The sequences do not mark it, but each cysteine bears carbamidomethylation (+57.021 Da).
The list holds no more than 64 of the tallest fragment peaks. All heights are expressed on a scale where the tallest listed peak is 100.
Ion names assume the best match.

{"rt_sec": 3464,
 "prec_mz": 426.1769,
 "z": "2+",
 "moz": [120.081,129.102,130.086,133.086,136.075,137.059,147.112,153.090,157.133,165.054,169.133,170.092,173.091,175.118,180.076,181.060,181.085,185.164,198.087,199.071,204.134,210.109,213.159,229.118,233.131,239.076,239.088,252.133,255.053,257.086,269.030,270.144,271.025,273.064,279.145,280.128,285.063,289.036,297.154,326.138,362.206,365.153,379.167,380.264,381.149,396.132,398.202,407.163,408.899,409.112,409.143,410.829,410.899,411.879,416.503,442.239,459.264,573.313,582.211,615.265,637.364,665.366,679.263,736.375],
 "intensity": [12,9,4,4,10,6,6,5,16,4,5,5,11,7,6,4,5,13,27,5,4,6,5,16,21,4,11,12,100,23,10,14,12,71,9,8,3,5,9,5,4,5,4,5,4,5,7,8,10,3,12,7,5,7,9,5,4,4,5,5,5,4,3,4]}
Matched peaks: 173.09 [y2], 252.13 [y3-H2O], 270.14 [y3], 396.13 [b3], 582.21 [b4], 615.27 [b5-CH4SO], 679.26 [b5]
Best hit: [Gln->pyro-Glu]-QM[Oxidation]HWPPG
Reliability: strong
Modifications: cyclisation to pyroglutamate on the N-terminus and oxidation on M2 | Monoisotopic mass: 850.3432 Da | Explained intensity: 9% | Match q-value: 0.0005 | Neutral mass: 850.339 Da | Stretches of unproven order: Q1-H3, P6-G7

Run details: Sample organism: Homo sapiens. The sample: strain: hTERT ipn02.3 2lambda Schwann cell line; material: cultured Schwann cells; genotype: NF2 knockout; clone: NF2 knockout clone 3; medium: DMEM with 10% fetal bovine serum; extract: multiplexed kinase inhibitor bead (MIB) enrichment. Digestion protease: trypsin. Instrument = Q Exactive HF; fragmentation = HCD.